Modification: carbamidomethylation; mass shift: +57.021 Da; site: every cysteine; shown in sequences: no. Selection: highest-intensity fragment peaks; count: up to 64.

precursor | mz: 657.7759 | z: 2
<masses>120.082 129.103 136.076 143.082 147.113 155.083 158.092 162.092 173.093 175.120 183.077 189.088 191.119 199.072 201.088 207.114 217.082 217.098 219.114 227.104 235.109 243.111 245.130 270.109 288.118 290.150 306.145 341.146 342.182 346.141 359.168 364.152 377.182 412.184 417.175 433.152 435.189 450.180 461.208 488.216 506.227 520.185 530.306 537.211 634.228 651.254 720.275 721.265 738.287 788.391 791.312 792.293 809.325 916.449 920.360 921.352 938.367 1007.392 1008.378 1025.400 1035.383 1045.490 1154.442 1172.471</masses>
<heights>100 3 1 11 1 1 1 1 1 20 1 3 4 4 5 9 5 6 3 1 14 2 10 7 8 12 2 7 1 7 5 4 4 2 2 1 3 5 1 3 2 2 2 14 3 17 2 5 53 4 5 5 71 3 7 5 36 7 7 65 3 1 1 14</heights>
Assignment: AAFSEASNSCDR
Confidence in the match: confident, 99%
Modified residues: only the fixed ones; Calculated mass: 1313.5306 Da; Precursor mass error: +5.0 ppm; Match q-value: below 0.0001; Residues the ladder does not order: none
Matched peaks:
| m/z | ion |
|---|---|
| 120.082 | imm F |
| 143.082 | b2 |
| 158.092 | y1-NH3 |
| 173.093 | internal EA-CO |
| 175.120 | y1 |
| 183.077 | internal EA-H2O |
| 189.088 | internal SE-CO |
| 191.119 | internal AF-CO |
| 199.072 | internal SE-H2O |
| 201.088 | internal EA |
| 207.114 | internal FS-CO |
| 217.082 | internal SE |
| 217.098 | internal FS-H2O |
| 219.114 | internal AF |
| 235.109 | internal FS |
| 270.109 | internal SEA-H2O |
| 288.118 | internal SEA |
| 290.150 | b3 |
| 306.145 | internal AFS |
| 346.141 | internal FSE-H2O |
| 364.152 | internal FSE |
| 377.182 | b4 |
| 433.152 | y3-NH3 |
| 435.189 | internal AFSE |
| 450.180 | y3 |
| 488.216 | b5-H2O |
| 506.227 | b5 |
| 520.185 | y4-NH3 |
| 537.211 | y4 |
| 634.228 | y5-NH3 |
| 651.254 | y5 |
| 720.275 | y6-H2O |
| 721.265 | y6-NH3 |
| 738.287 | y6 |
| 791.312 | y7-H2O |
| 792.293 | y7-NH3 |
| 809.325 | y7 |
| 920.360 | y8-H2O |
| 938.367 | y8 |
| 1007.392 | b10-H2O |
| 1008.378 | b10-NH3 |
| 1025.400 | b10 |
| 1172.471 | y10 |

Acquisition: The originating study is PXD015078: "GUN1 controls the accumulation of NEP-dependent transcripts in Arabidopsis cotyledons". This one is from Arabidopsis thaliana. The sample: strain: Col-0; genotype: wild type; material: seedlings (cotyledons); treatment: lincomycin; time: 6 days after sowing; extract: soluble protein fraction. Proteins were subjected to digestion with trypsin. Tandem mass spectra were obtained on Q Exactive.